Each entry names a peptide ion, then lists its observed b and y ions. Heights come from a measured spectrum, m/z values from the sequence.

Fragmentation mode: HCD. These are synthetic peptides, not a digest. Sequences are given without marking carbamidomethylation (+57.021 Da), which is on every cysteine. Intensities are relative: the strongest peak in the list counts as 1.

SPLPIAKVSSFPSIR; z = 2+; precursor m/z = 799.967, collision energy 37
[175.119,0.19] (y1);
[185.092,0.55] (b2);
[288.203,0.02] (y2);
[298.176,0.23] (b3);
[375.235,0.02] (y3);
[395.229,0.16] (b4);
[472.288,0.19] (y4);
[508.313,0.05] (b5);
[510.795,0.10] (y9^2+);
[546.314,0.10] (y10^2+);
[579.350,0.03] (b6);
[602.856,0.04] (y11^2+);
[619.356,0.11] (y5);
[651.382,0.51] (y12^2+);
[706.388,0.20] (y6);
[707.924,0.02] (y13^2+);
[756.451,0.02] (y14^2+);
[793.420,0.91] (y7);
[806.513,0.02] (b8);
[892.489,0.88] (y8);
[1020.584,0.59] (y9);
[1091.621,0.79] (y10);
[1127.646,0.02] (b11);
[1204.705,0.24] (y11);
[1301.758,1.00] (y12);
[1414.842,0.16] (y13)

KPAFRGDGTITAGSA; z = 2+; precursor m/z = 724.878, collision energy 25
[177.087,0.11] (y2);
[226.155,0.10] (b2);
[234.108,0.10] (y3);
[297.192,0.03] (b3);
[305.146,0.06] (y4);
[406.193,0.19] (y5);
[444.261,0.02] (b4);
[465.743,0.02] (b9^2+);
[519.277,0.03] (y6);
[522.285,0.15] (b10^2+);
[572.809,0.48] (b11^2+);
[600.362,0.03] (b5);
[608.328,0.76] (b12^2+);
[636.838,0.79] (b13^2+);
[660.831,0.19] (y14^2+);
[677.346,0.05] (y8);
[680.354,1.00] (b14^2+);
[772.410,0.13] (b7);
[829.432,0.01] (b8);
[849.395,0.02] (y10);
[930.479,0.04] (b9);
[1005.496,0.01] (y11);
[1043.563,0.26] (b10);
[1144.611,0.10] (b11);
[1152.564,0.04] (y12);
[1215.648,0.10] (b12);
[1223.601,0.09] (y13);
[1272.670,0.06] (b13);
[1320.654,0.21] (y14)

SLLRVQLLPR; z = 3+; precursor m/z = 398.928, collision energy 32
[175.119,0.06] (y1);
[201.123,0.05] (b2);
[272.172,0.09] (y2);
[385.256,0.04] (y3);
[441.288,0.08] (y7^2+);
[470.309,0.02] (b4);
[497.830,1.00] (y8^2+);
[498.340,0.58] (y4);
[554.372,0.09] (y9^2+);
[626.398,0.03] (y5);
[697.436,0.02] (b6);
[725.467,0.06] (y6)

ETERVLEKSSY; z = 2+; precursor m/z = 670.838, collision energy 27
[182.081,0.27] (y1);
[269.113,0.30] (y2);
[356.145,0.21] (y3);
[484.240,0.40] (y4);
[491.272,0.09] (y8^2+);
[493.269,0.07] (b8^2+);
[516.241,0.09] (b4);
[536.785,1.00] (b9^2+);
[580.301,0.85] (b10^2+);
[606.317,0.17] (y10^2+);
[613.283,0.21] (y5);
[615.310,0.11] (b5);
[728.394,0.44] (b6);
[857.436,0.98] (b7);
[985.531,0.90] (b8);
[1072.563,0.15] (b9)

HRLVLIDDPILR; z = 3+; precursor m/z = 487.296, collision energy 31
[175.119,0.21] (y1);
[204.129,0.03] (b3^2+);
[249.674,0.25] (y4^2+);
[253.664,0.21] (b4^2+);
[288.203,0.08] (y2);
[294.167,0.05] (b2);
[307.187,0.02] (y5^2+);
[310.206,0.49] (b5^2+);
[366.748,0.11] (b6^2+);
[401.287,0.10] (y3);
[407.251,0.04] (b3);
[424.261,0.24] (b7^2+);
[481.775,0.24] (b8^2+);
[498.340,1.00] (y4);
[506.320,0.33] (b4);
[527.319,0.01] (y9^2+);
[530.301,0.03] (b9^2+);
[613.367,0.20] (y5);
[619.404,0.71] (b5);
[661.911,0.01] (y11^2+);
[728.394,0.49] (y6);
[732.488,0.05] (b6);
[841.478,0.12] (y7);
[847.515,0.06] (b7);
[954.562,0.03] (y8);
[962.542,0.07] (b8)

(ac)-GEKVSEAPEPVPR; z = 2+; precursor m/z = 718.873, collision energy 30
[175.119,0.02] (y1);
[272.172,0.12] (y2);
[357.177,0.15] (b3);
[456.245,0.42] (b4);
[468.293,0.26] (y4);
[543.277,0.06] (b5);
[597.336,0.02] (y5);
[604.835,0.12] (y11^2+);
[669.357,0.02] (y12^2+);
[672.320,0.04] (b6);
[694.388,0.55] (y6);
[743.357,0.05] (b7);
[765.425,0.39] (y7);
[894.468,0.21] (y8);
[969.452,0.03] (b9);
[981.500,1.00] (y9);
[1080.568,0.43] (y10);
[1165.573,0.04] (b11)

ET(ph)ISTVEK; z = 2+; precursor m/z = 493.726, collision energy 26
[147.113,0.14] (y1);
[276.155,0.17] (y2);
[311.064,0.03] (b2);
[338.697,0.01] (y6^2+);
[375.224,0.12] (y3);
[476.271,0.21] (y4);
[563.304,1.00] (y5);
[676.388,0.15] (y6);
[857.402,0.01] (y7)

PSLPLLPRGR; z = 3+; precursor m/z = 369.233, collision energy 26
[175.119,0.01] (y1);
[185.092,0.11] (b2);
[243.151,0.01] (y4^2+);
[298.176,0.02] (b3);
[299.693,0.02] (y5^2+);
[356.235,0.02] (y6^2+);
[404.761,1.00] (y7^2+);
[461.303,0.33] (y8^2+);
[485.294,0.06] (y4);
[504.819,0.99] (y9^2+);
[598.378,0.02] (y5);
[711.462,0.02] (y6);
[808.515,0.06] (y7)

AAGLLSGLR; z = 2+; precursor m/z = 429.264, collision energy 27
[143.081,0.32] (b2);
[175.119,0.06] (y1);
[200.103,0.32] (b3);
[273.174,0.06] (y5^2+);
[313.187,0.18] (b4);
[329.716,0.01] (y6^2+);
[345.224,0.13] (y3);
[426.271,0.03] (b5);
[432.257,0.66] (y4);
[545.341,1.00] (y5);
[658.425,0.13] (y6);
[715.446,0.92] (y7);
[786.483,0.07] (y8)

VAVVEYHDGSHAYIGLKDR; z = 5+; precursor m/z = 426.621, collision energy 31
[171.113,0.60] (b2);
[175.119,0.40] (y1);
[209.624,0.01] (y3^2+);
[266.166,0.02] (y4^2+);
[270.181,0.05] (b3);
[290.146,0.10] (y2);
[294.677,0.07] (y5^2+);
[351.219,0.12] (y6^2+);
[358.201,0.04] (y9^3+);
[406.219,0.04] (y11^3+);
[418.241,0.20] (y3);
[432.751,0.09] (y7^2+);
[444.562,0.03] (y12^3+);
[468.269,0.16] (y8^2+);
[490.248,0.35] (y13^3+);
[529.251,0.03] (b10^2+);
[531.325,0.12] (y4);
[536.799,0.10] (y9^2+);
[544.602,0.30] (y14^3+);
[587.617,0.14] (y15^3+);
[588.346,1.00] (y5);
[608.825,0.16] (y11^2+);
[620.639,0.27] (y16^3+);
[666.339,0.37] (y12^2+);
[701.430,0.52] (y6);
[734.868,0.28] (y13^2+);
[816.400,0.18] (y14^2+);
[864.494,0.40] (y7);
[880.921,0.06] (y15^2+);
[935.531,0.20] (y8);
[1072.590,0.03] (y9);
[1216.643,0.04] (y11);
[1331.670,0.03] (y12)